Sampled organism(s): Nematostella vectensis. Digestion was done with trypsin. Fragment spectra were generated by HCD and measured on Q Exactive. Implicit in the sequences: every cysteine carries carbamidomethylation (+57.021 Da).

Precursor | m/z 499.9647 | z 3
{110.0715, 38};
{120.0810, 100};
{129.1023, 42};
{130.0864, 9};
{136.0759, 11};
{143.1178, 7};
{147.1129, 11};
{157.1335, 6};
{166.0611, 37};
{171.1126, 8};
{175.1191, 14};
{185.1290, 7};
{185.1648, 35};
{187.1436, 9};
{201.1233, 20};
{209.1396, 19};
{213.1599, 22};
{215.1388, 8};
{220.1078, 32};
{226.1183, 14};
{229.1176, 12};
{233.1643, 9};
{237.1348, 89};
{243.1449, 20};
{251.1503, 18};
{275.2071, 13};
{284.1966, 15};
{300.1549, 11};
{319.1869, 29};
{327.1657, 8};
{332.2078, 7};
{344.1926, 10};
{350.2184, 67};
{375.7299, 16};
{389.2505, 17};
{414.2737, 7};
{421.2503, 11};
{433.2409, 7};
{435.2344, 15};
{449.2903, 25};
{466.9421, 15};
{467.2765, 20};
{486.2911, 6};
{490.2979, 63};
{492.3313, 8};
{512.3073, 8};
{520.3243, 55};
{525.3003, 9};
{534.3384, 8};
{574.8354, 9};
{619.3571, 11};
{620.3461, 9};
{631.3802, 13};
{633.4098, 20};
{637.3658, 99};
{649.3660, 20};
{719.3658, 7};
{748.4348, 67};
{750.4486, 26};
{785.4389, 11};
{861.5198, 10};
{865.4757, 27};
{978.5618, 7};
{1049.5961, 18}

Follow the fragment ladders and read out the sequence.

Neutral precursor mass: 1496.872 Da, from m/z 499.9647 at charge 3+.

In the y series, reading runs from the C-terminus and begins at water plus a proton (19.018):
y1 147.1129: +128.0951 = K
y2 275.2071: +128.0942 = K
y3 389.2505: +114.0434 = N
y4 490.2979: +101.0474 = T
y5 637.3658: +147.0679 = F
y6 750.4486: +113.0828 = L/I
y7 865.4757: +115.0271 = D
y8 978.5618: +113.0861 = L/I
y9 1049.5961: +71.0343 = A
From the final y ion to the full peptide (MH+): 448.28 = a stretch of undetermined residues

b-ion ladder, read starting at the N-terminus, from a single proton (1.007):
b2 237.1348: +236.1275 = a gap that fits H + V (order open)
b3 350.2184: +113.0836 = L/I
b4 449.2903: +99.0719 = V
b5 520.3243: +71.0340 = A
b6 633.4098: +113.0855 = L/I
b7 748.4348: +115.0250 = D
b8 861.5198: +113.0850 = L/I

These singly charged ions give only part of the sequence: {236.1275}LVALDLFTNKK. L is written for L/I.

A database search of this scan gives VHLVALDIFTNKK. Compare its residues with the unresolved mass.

236.1275: VH, 236.127 by calculation
Total: 1496.871 Da calculated, 1496.872 Da from the precursor.

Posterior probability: 0.99
Identified fragments:
- immonium H, 110.0715
- immonium F, 120.0810
- y1-H2O, 129.1023
- y1-NH3, 130.0864
- VA-CO internal, 143.1178
- y1, 147.1129
- AL-CO internal, 157.1335
- VA internal, 171.1126
- AL internal, 185.1290
- LV-CO internal, 185.1648
- LD-CO internal, 201.1233
- a2, 209.1396
- LV internal, 213.1599
- LD internal, 229.1176
- b2, 237.1348
- NK internal, 243.1449
- HL internal, 251.1503
- y2, 275.2071
- LVA internal, 284.1966
- ALD internal, 300.1549
- y5++, 319.1869
- b3-H2O, 332.2078
- TNK internal, 344.1926
- b3, 350.2184
- y6++, 375.7299
- y3, 389.2505
- y7++, 433.2409
- b4, 449.2903
- y12+++, 466.9421
- y12+++ 13C, 467.2765
- y4, 490.2979
- a5, 492.3313
- b5, 520.3243
- y9++, 525.3003
- y10++, 574.8354
- y5-H2O, 619.3571
- y5-NH3, 620.3461
- y11++, 631.3802
- b6, 633.4098
- y5, 637.3658
- b7, 748.4348
- y6, 750.4486
- b8, 861.5198
- y7, 865.4757
- y8, 978.5618
- y9, 1049.5961